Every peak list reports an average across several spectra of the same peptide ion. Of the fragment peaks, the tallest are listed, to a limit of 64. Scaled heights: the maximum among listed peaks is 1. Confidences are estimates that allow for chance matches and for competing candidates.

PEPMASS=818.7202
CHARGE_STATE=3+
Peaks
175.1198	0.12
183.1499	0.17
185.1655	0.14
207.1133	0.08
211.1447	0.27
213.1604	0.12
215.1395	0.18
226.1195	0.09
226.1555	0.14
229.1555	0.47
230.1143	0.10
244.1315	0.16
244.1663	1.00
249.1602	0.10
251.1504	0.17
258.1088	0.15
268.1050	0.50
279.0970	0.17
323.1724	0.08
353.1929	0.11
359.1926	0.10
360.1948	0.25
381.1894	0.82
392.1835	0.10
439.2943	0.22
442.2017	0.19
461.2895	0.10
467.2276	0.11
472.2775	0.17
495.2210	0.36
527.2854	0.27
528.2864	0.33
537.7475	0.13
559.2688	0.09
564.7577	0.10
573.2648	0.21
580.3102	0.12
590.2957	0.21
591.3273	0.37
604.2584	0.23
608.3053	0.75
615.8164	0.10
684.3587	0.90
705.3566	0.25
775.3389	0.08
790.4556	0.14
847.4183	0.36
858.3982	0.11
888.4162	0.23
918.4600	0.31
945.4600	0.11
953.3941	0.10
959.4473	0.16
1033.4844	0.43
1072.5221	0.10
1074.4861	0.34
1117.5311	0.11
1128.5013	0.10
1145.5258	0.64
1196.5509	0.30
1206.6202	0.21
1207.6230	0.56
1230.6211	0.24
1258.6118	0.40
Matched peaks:
244.1663  y2 +PK
359.1926  y3 +D
472.2775  y4 +L
684.3587  y6 +PD
847.4183  y7 +Y
918.4600  y8 +A
1033.4844  y9 +D
1196.5509  y10 +Y
775.3389  b6
888.4162  b7 +I
1074.4861  b9 +GE
537.7475  b9^2+
1145.5258  b10 +A
573.2648  b10^2+
1258.6118  b11 +L
226.1555  y2-H2O
1128.5013  b10-NH3
564.7577  b10-NH3^2+
1117.5311  a10
1230.6211  a11
258.1088  GEA internal
392.1835  LYD internal
Peptide call: WTDSREIGEALYDAYPDLDPK (prob. 99%)
Modified residues: none
Formula: C110H160N26O38
Monoisotopic mass: 2453.1387 Da
Matched intensity: 41%
Bonds covered: 12 of 20
Residues whose order the peaks leave open: W1-E6, G8-E9, P16-D17, P20-K21

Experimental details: Species: Escherichia coli. The experiment used HCD for fragmentation.